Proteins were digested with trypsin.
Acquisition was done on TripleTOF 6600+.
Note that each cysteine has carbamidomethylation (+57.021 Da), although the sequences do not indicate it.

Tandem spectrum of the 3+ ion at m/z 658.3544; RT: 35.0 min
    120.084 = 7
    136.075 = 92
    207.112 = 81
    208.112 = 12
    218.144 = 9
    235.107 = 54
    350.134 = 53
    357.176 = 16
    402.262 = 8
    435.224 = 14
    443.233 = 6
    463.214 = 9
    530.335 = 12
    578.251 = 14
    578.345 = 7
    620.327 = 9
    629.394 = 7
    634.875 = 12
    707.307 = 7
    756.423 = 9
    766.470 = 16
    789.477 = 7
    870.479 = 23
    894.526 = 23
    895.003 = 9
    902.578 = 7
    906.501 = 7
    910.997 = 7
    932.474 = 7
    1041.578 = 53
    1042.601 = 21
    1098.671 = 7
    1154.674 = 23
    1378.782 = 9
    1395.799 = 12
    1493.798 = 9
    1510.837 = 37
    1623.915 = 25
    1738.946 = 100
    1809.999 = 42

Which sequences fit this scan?
YADLDQLIFQHVQAIAK
Estimated confidence: 0.99

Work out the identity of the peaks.
1738.95 → y15+
136.08 → immonium Y
207.11 → a2+
235.11 → b2+
1041.58 → y9+
350.13 → b3+
1810.00 → y16+
1510.84 → y13+
1623.92 → y14+
1154.67 → y10+
894.53 → y8+
357.18 → internal LDQ
766.47 → y7+
435.22 → a4+
578.25 → b5+
1395.80 → y12+
530.34 → y5+
463.21 → b4+
1378.78 → y12-NH3+
1493.80 → y13-NH3+
629.39 → y6+
120.08 → immonium F
932.47 → b8+

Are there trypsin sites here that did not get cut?
It has none.

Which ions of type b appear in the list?
b2, b3, b4, b5 and b8.

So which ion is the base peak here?
At m/z 1738.946 the ion is y15+, which denotes the last 15 residues (DLDQLIFQHVQAIAK), charge 1+.